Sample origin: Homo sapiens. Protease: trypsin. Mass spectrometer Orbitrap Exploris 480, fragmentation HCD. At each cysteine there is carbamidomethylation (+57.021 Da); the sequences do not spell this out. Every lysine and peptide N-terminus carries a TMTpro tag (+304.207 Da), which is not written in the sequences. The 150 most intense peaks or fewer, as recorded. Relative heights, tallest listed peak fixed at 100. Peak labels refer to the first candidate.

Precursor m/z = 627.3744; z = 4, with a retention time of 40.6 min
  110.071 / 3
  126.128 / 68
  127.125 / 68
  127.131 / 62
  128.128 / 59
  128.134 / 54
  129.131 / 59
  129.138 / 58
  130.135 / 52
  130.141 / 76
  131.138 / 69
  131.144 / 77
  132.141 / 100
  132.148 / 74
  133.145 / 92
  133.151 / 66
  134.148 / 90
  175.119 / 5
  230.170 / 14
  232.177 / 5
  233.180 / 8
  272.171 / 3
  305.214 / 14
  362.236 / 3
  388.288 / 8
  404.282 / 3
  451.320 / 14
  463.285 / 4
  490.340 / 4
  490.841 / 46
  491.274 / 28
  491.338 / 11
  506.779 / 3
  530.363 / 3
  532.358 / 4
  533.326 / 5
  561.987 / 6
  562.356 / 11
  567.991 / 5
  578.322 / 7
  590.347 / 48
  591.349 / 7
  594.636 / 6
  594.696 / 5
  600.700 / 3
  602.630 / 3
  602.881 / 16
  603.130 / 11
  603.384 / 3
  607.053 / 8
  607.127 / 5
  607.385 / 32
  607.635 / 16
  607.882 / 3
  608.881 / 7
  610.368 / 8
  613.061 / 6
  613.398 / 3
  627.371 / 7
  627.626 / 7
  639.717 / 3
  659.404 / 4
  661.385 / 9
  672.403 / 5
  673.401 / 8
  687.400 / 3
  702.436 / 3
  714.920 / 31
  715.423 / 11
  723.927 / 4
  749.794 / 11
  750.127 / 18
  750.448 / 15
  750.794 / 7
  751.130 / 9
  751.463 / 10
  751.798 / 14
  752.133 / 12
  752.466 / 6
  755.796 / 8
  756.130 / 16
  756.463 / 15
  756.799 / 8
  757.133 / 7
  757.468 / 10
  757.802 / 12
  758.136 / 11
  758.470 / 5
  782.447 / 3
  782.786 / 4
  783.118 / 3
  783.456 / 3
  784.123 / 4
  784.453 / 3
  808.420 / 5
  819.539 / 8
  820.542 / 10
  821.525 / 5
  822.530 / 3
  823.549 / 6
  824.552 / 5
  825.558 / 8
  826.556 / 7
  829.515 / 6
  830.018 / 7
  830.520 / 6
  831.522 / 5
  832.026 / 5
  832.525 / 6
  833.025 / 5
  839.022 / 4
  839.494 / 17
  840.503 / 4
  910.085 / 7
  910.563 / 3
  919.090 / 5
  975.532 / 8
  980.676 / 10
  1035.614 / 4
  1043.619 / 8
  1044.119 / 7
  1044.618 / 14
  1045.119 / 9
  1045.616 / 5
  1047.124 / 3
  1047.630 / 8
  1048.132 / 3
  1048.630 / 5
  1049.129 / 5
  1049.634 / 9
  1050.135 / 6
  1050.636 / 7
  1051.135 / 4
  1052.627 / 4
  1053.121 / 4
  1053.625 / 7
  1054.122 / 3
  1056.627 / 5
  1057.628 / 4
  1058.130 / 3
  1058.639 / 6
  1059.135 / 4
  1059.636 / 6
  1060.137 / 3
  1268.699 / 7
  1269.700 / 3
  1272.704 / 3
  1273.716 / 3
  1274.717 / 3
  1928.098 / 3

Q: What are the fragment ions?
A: tag reporter 126.128, tag reporter 127.125, tag reporter 127.131, tag reporter 128.128, tag reporter 128.134, tag reporter 129.131, tag reporter 129.138, tag reporter 130.135, tag reporter 130.141, tag reporter 131.138, tag reporter 131.144, tag reporter 132.141, tag reporter 132.148, tag reporter 133.145, tag reporter 133.151, tag reporter 134.148, tag ion 305.214, b1 362.236, y1 451.320, a2 463.285, y3++ 490.841, b2 491.274, y3++ isotope 491.338, y4-H3PO4++ 532.358, a3 562.356, b3 590.347, b3 isotope 591.349, parent-H3PO4++++ 602.881, parent-H3PO4++++ isotope 603.130, parent-H3PO4++++ 2nd isotope 603.384, b6++ 608.881, parent++++ 627.371, parent++++ isotope 627.626, y8+++ 639.717, a4 659.404, b7++ 673.401, b4 687.400, b8-H3PO4++ 714.920, b8-H3PO4++ isotope 715.423, y8-H3PO4++ 910.085, y3 980.676, y5-NH3 1273.716, y5-NH3 isotope 1274.717

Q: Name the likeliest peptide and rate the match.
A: GEVPPKET[+79.9663]PKK
Estimated probability: 99%

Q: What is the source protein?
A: MARCKS-related protein (MARCKSL1, P49006), residues 78 to 88.

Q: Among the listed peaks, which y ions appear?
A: y1, y3 and y8.

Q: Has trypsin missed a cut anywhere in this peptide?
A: Missed cleavages: 2; C-terminal to K6 and K10.